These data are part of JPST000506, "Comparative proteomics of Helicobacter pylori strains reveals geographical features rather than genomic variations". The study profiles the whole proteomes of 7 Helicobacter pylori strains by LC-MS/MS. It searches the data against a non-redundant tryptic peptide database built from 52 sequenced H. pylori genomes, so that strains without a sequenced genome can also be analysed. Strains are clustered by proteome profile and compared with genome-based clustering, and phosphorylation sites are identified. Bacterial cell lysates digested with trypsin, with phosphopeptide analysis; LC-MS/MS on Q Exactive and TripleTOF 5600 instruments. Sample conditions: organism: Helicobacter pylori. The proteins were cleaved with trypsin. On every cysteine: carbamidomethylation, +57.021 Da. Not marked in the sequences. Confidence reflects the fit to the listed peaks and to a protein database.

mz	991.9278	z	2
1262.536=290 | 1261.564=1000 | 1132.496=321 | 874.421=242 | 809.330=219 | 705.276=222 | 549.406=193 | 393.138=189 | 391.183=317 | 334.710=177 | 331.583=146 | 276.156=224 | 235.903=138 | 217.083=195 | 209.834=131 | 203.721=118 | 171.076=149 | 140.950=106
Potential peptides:
1. TDYDNLEEENQQLDEK (confidence 90%)
Mods: none; Elemental formula: C81H123N21O37; Error: +1.1 ppm; Explained intensity: 62%; Bonds covered: 6 of 15; Neutral mass: 1981.841 Da; Cleavage: one end was not made by the enzyme; Order not shown by the fragments: T1-D2, Y3-L6, N10-L13, E15-K16
Interpreted peaks: y10+ at 1261.56 | y9+ at 1132.50 | y3+ at 391.18 | y7+ at 874.42 | y2+ at 276.16 | b6-NH3+ at 705.28 | b2+ at 217.08 | int(YDN) at 393.14